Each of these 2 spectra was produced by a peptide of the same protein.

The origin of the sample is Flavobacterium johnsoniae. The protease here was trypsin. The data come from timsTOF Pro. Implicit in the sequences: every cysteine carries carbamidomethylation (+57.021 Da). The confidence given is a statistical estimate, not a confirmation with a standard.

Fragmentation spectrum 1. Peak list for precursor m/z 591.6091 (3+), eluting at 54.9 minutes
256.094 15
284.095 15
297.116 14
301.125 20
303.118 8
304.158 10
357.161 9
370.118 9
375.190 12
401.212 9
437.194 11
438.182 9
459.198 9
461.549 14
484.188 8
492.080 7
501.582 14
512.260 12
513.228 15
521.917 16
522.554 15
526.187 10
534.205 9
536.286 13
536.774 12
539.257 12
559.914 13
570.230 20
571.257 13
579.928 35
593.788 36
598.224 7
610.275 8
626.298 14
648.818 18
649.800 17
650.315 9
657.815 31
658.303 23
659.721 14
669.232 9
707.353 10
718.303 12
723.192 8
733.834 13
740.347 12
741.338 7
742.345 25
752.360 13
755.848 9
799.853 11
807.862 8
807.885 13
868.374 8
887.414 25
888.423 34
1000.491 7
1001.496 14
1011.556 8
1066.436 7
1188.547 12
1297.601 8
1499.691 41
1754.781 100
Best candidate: GTNWQDAIFNNHAQ(+0.98)R
Est. probability: 95%
Also possible: none in contention
Explained peaks:
256.094 15 b3-NH3
284.095 15 ?
297.116 14 ?
301.125 20 ?
303.118 8 ?
304.158 10 y2
357.161 9 ?
370.118 9 ?
375.190 12 ?
401.212 9 ?
437.194 11 ?
438.182 9 ?
459.198 9 b4
461.549 14 ?
484.188 8 ?
492.080 7 ?
501.582 14 ?
512.260 12 y4
513.228 15 ?
521.917 16 ?
522.554 15 ?
526.187 10 ?
534.205 9 ?
536.286 13 ?
536.774 12 ?
539.257 12 ?
559.914 13 ?
570.230 20 b5-NH3
571.257 13 ?
579.928 35 ?
593.788 36 y10(2+)
598.224 7 ?
610.275 8 ?
626.298 14 y5
648.818 18 y11-H2O(2+)
649.800 17 ?
650.315 9 ?
657.815 31 y11(2+)
658.303 23 ?
659.721 14 ?
669.232 9 ?
707.353 10 ?
718.303 12 ?
723.192 8 ?
733.834 13 ?
740.347 12 y6
741.338 7 ?
742.345 25 y12-NH3(2+)
752.360 13 ?
755.848 9 ?
799.853 11 b14(2+)
807.862 8 ?
807.885 13 y13(2+)
868.374 8 ?
887.414 25 y7
888.423 34 ?
1000.491 7 y8
1001.496 14 ?
1011.556 8 ?
1066.436 7 ?
1188.547 12 ?
1297.601 8 y11-NH3
1499.691 41 ?
1754.781 100 ?

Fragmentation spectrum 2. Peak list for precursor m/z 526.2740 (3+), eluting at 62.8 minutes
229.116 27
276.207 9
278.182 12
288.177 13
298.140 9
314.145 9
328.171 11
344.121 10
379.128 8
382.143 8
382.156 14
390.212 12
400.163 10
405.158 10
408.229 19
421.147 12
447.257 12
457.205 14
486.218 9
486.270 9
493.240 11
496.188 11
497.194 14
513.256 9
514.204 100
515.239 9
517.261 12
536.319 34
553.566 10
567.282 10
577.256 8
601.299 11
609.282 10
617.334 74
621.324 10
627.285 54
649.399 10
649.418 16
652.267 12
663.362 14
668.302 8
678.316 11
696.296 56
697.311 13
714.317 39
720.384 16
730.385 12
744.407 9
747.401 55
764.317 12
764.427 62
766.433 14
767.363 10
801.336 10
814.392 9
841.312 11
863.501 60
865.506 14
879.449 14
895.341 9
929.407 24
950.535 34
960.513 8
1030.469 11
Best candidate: HDFNLSVDLFNKK
Est. probability: 99%
Also possible: none in contention
Explained peaks:
229.116 27 internal-DL
276.207 9 ?
278.182 12 ?
288.177 13 ?
298.140 9 ?
314.145 9 b5(2+)
328.171 11 ?
344.121 10 ?
379.128 8 ?
382.143 8 ?
382.156 14 b3-H2O
390.212 12 internal-FNK
400.163 10 b3
405.158 10 ?
408.229 19 ?
421.147 12 ?
447.257 12 ?
457.205 14 ?
486.218 9 ?
486.270 9 ?
493.240 11 ?
496.188 11 b4-H2O
497.194 14 ?
513.256 9 ?
514.204 100 b4
515.239 9 ?
517.261 12 ?
536.319 34 y4
553.566 10 ?
567.282 10 ?
577.256 8 ?
601.299 11 ?
609.282 10 b5-H2O
617.334 74 ?
621.324 10 ?
627.285 54 b5
649.399 10 y5
649.418 16 ?
652.267 12 ?
663.362 14 ?
668.302 8 ?
678.316 11 ?
696.296 56 b6-H2O
697.311 13 ?
714.317 39 b6
720.384 16 y12(2+)
730.385 12 ?
744.407 9 ?
747.401 55 y6-NH3
764.317 12 ?
764.427 62 y6
766.433 14 ?
767.363 10 ?
801.336 10 ?
814.392 9 ?
841.312 11 ?
863.501 60 y7
865.506 14 ?
879.449 14 ?
895.341 9 ?
929.407 24 ?
950.535 34 y8
960.513 8 ?
1030.469 11 ?

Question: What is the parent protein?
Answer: TonB-linked outer membrane protein, SusC/RagA family (SAMN05444388_101374, A0A1M5GE35).

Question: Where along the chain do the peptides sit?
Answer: GTNWQDAIFNNHAQR (292-306), HDFNLSVDLFNKK (718-730).

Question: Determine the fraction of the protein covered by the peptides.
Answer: The peptides include 28 of the 1049 residues of the protein (3%).